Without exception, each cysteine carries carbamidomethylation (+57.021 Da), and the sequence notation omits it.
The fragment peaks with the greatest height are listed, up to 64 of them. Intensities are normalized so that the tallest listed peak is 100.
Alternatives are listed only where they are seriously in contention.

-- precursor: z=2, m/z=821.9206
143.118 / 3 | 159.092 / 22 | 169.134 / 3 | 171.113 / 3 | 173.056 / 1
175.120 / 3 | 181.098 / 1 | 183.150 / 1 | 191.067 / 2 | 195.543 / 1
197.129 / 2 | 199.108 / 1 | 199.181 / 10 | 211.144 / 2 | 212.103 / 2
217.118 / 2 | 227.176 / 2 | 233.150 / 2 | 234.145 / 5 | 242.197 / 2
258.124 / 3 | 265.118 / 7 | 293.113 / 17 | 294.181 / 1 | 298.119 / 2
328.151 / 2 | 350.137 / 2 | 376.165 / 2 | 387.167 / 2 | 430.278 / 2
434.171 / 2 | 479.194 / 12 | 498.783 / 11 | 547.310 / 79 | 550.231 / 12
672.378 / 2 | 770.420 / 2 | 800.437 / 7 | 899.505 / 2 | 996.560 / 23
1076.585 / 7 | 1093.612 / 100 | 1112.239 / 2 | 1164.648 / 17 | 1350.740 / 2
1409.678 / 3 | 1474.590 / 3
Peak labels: 175.12 is y1, 430.28 is y4, 672.38 is y6, 800.44 is y7, 899.51 is y8, 996.56 is y9, 498.78 is y9++, 1093.61 is y10, 547.31 is y10++, 1164.65 is y11, 1350.74 is y12, 293.11 is b2, 479.19 is b3, 550.23 is b4, 1076.59 is y10-NH3, 265.12 is a2, 169.13 is internal PV-CO, 197.13 is internal PV, 258.12 is internal WA, 294.18 is internal PPV, 387.17 is internal EWA, 159.09 is immonium W
Hits:
  YEWAPPVQNQALAR [very high]
Mods: none | Elemental formula: C75H111N21O21 | Monoisotopic mass: 1641.8263 Da | Intensity explained: 85% | Protein match: Testin (Tes, P47226) | Residues: 116-129 | Species: Mus musculus | Measured neutral mass: 1641.827 Da

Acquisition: Protease: none. Data were collected on Q Exactive.